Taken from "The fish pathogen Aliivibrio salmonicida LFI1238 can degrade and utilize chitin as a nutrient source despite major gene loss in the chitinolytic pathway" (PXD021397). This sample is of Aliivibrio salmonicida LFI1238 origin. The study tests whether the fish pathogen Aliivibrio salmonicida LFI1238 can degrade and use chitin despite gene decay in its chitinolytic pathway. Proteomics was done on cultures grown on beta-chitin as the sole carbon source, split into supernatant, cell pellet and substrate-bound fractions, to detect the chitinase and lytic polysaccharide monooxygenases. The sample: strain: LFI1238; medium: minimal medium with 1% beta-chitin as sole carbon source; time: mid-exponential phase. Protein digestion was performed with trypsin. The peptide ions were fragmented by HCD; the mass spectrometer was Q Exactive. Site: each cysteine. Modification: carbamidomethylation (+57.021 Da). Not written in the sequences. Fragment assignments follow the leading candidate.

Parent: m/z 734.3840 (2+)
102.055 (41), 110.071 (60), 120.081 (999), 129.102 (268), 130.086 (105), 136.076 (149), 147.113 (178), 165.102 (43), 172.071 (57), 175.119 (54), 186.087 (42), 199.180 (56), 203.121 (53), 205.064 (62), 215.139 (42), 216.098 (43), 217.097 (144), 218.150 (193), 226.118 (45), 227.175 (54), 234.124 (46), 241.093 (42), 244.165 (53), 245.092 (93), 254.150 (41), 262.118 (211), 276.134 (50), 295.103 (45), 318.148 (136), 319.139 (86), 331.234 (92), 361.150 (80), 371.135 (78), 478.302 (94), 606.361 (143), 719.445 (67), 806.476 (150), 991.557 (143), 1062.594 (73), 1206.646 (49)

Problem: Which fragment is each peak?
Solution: y1 +K at 147.113, y2 +A at 218.150, y3 +L at 331.234, y4 +F at 478.302, y6 +GA at 606.361, y7 +L at 719.445, y8 +S at 806.476, y10 +GQ at 991.557, y11 +A at 1062.594, y13 +GS at 1206.646, b2 +FN at 262.118, b3 +G at 319.139, y1-H2O at 129.102, y1-NH3 at 130.086, b2-NH3 at 245.092, a2 at 234.124, int. NG at 172.071, int. GQ at 186.087, int. QS at 216.098, int. GAF at 276.134, immonium F at 120.081

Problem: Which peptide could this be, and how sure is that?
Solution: FNGSAGQSLGAFLAK
Probability: 99%

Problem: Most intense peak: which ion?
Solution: You are looking at immonium F at m/z 120.081, which corresponds to the immonium ion of phenylalanine.

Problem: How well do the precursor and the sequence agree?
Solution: From the calculated m/z, 734.3832, an error of +1.1 ppm follows.

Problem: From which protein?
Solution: Glutamate synthase [NADPH] large chain (gltB, B6EKZ4), residues 1300 to 1314.

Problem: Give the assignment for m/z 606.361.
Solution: The ion y6 accounts for m/z 606.361: the last 6 residues (GAFLAK), charge 1+.